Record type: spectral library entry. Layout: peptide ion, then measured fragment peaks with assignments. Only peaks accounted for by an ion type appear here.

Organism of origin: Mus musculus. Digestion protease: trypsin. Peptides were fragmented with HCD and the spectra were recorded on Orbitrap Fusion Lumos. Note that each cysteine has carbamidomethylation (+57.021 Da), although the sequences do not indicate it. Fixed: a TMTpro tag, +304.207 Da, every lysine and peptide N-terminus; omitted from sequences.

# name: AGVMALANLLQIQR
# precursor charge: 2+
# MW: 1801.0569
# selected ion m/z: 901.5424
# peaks
[305.21,100] "tag ion"
[734.42,96] "b5"
[1270.73,89] "y11"
[1426.82,88] "y13"
[376.25,80] "b1"
[532.34,77] "b3"
[1139.69,75] "y10"
[663.38,73] "b4"
[175.12,64] "y1"
[433.27,63] "b2"
[955.57,61] "y8"
[348.26,59] "a1"
[847.50,49] "b6"
[1068.65,41] "y9"
[1032.58,41] "b8"
[504.35,40] "a3"
[918.54,39] "b7"
[1145.67,33] "b9"
[286.15,23] "y2-NH3"
[1369.80,23] "y12"
[770.49,22] "y6"
[884.54,21] "y7"
[544.32,19] "y4"
[416.26,19] "y3"
[657.40,18] "y5"
[867.50,17] "y7-NH3"
[303.18,15] "y2"
Estimated confidence: highly likely